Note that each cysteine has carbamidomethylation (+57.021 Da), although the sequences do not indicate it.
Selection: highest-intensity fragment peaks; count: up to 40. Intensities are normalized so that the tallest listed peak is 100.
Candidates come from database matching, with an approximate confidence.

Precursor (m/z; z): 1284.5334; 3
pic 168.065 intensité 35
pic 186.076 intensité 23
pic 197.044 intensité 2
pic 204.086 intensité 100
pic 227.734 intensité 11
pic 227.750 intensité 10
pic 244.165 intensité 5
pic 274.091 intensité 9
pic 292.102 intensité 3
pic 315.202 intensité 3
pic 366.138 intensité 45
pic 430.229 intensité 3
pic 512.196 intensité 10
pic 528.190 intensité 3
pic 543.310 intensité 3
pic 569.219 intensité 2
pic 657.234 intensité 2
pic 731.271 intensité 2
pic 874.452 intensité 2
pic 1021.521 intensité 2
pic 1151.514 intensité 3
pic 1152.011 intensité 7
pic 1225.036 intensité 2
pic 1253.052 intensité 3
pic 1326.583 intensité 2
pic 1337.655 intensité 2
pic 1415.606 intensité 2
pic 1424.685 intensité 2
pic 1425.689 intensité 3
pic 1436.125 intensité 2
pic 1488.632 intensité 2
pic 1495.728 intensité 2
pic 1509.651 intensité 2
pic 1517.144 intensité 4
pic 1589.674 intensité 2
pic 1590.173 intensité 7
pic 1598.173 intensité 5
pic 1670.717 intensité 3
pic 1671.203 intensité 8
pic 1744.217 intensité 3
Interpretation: GTNESDASSTQFTTEIDAPK carrying about 1753 Da of N-glycan of unsettled composition - probable
Labelled peaks: 168.065 [HexNAc-2H2O oxonium] | 186.076 [HexNAc-H2O oxonium] | 204.086 [HexNAc oxonium] | 244.165 [y2] | 315.202 [y3] | 366.138 [HexHexNAc oxonium] | 430.229 [y4] | 512.196 [HexHexNAcFuc oxonium] | 528.190 [Hex2HexNAc oxonium] | 543.310 [y5] | 874.452 [y8] | 1021.521 [y9] | 1151.514 [Y1 2+] | 1152.011 [Y1 2+ isotope] | 1253.052 [Y2 2+] | 1337.655 [y12] | 1424.685 [y13] | 1425.689 [y13 isotope] | 1495.728 [y14]

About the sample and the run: Proteolysis was carried out with trypsin. Spectra were acquired by HCD fragmentation.